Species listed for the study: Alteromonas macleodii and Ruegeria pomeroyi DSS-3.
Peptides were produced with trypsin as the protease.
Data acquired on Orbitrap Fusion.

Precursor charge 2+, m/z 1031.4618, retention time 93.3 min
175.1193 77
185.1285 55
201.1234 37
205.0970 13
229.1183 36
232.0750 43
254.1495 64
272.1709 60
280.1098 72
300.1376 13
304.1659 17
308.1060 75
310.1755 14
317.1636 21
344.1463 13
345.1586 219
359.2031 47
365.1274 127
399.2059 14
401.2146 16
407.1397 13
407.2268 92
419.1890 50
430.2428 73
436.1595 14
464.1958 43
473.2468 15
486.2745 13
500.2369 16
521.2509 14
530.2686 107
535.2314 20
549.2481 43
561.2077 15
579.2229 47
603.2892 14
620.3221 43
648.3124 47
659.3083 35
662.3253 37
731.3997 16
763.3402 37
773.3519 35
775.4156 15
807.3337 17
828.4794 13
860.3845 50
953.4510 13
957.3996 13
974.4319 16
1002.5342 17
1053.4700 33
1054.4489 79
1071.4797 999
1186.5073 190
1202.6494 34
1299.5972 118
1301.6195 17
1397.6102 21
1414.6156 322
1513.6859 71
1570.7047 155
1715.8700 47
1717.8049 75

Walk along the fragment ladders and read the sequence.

For precursor m/z 1031.4618 and charge 2+: neutral mass 2060.909 Da.

The y series is read from the C-terminus and starts from water plus a proton (19.018):
y1 175.1193: +156.1015 = R
y2 272.1709: +97.0516 = P
y3 359.2031: +87.0322 = S
y4 473.2468: +114.0437 = N
y5 530.2686: +57.0218 = G
y6 659.3083: +129.0397 = E
y7 773.3519: +114.0436 = N
y8 860.3845: +87.0326 = S
y9 974.4319: +114.0474 = N
y10 1071.4797: +97.0478 = P
y11 1186.5073: +115.0276 = D
y12 1299.5972: +113.0899 = L/I
y13 1414.6156: +115.0184 = D
y14 1513.6859: +99.0703 = V
y15 1570.7047: +57.0188 = G
From the end of the y ladder to the whole peptide (MH+): 491.21 = a gap, not read here

b series from the N-terminal end, starting value H+ (1.007):
b2 185.1285: +184.1212 = a gap consistent with A + L/I
b3 345.1586: +160.0301 = C(+57.02)
b5 549.2481: +204.0895 = a gap consistent with F + G
b6 648.3124: +99.0643 = V
b7 763.3402: +115.0278 = D

Given the precursor mass, the b ion at 345.1586 and the y ion at 1570.7047 break bonds that are 147.06 apart: F

Result: {184.1212}C[Carbamidomethyl]FGVDLDPNSNEGNSPR, incomplete where a mass is shown. Mass does not tell L from I, so L stands for either.

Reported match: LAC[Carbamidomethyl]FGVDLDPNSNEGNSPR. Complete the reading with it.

The gap of 184.1212 is LA, calculated 184.121.
The peptide's calculated mass is 2060.922 Da.

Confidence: 0.90
Annotated peaks:
y1	175.12
b2	185.13
internal-DL-CO	201.12
internal-FG	205.10
internal-DL	229.12
internal-AC[Carbamidomethyl]	232.08
y2	272.17
internal-C[Carbamidomethyl]F-CO	280.11
internal-FGV	304.17
internal-C[Carbamidomethyl]F	308.11
a3	317.16
internal-DLD	344.15
b3	345.16
y3	359.20
internal-C[Carbamidomethyl]FG	365.13
internal-FGVD	419.19
internal-C[Carbamidomethyl]FGV	464.20
y4	473.25
a5	521.25
y5	530.27
b5	549.25
a6	620.32
b6	648.31
y6	659.31
b7	763.34
y7	773.35
y8	860.38
y9-NH3	957.40
y9	974.43
y10-H2O	1053.47
y10-NH3	1054.45
y10	1071.48
y11	1186.51
y12	1299.60
y13	1414.62
y14	1513.69
y15	1570.70